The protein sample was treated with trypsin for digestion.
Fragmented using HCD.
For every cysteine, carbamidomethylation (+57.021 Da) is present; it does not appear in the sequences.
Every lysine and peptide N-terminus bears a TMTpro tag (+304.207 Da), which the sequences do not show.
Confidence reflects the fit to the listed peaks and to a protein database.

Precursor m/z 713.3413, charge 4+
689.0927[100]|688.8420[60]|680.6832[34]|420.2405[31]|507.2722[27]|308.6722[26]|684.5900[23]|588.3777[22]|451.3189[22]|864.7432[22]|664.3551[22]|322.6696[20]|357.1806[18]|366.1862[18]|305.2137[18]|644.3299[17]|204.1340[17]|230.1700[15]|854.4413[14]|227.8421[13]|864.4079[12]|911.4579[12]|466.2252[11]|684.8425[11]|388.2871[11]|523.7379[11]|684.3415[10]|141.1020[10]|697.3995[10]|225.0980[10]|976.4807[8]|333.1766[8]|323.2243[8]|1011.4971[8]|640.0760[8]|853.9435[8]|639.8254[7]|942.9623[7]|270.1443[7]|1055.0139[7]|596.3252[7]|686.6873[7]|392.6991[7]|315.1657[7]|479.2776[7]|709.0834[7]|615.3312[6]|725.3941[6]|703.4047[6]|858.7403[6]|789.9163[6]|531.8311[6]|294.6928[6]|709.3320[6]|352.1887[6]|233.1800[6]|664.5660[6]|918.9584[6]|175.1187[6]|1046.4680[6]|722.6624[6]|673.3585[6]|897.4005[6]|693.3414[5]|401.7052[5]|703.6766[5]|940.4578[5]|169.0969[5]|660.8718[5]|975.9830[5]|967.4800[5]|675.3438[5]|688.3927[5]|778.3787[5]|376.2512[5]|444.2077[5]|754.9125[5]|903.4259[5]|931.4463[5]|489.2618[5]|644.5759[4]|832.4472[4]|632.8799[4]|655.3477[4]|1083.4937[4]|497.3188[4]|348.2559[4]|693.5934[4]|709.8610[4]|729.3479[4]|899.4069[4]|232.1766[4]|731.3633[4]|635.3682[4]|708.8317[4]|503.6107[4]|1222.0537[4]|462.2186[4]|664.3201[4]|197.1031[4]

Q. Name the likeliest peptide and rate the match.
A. DSHSAEDS[Phospho]EDEKEDHK
Est. probability: 0.90

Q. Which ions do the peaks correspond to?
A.
mz,ion
294.69,y2(2+)
305.21,tag ion
322.67,b3(2+)
357.18,b4-18(2+)
366.19,b4(2+)
392.70,b5-18(2+)
401.71,b5(2+)
420.24,b1
451.32,y1
466.23,b6(2+)
479.28,a2
489.26,b2-18
503.61,y7(3+)
507.27,b2
523.74,b7(2+)
588.38,y2
632.88,y5(2+)
644.33,b3
688.39,y6-18(2+)
688.84,parent-98(4+)
689.09,parent-98(4+) 13C
697.40,y6(2+)
703.40,y3
708.83,parent-18(4+)
709.08,parent-17(4+)
709.33,parent-17(4+) 13C
731.36,b4
754.91,y7(2+)
832.45,y4
853.94,y9-98(2+)
854.44,y9-98(2+) 13C
911.46,y10-98(2+)
931.45,b6
975.98,y11-98(2+)
976.48,y11-98(2+) 13C
1011.50,y12-98(2+)
1046.47,b7
1055.01,y13-98(2+)

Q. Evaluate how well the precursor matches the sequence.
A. The theoretical value, m/z 713.3366, yields a relative error of +6.5 ppm.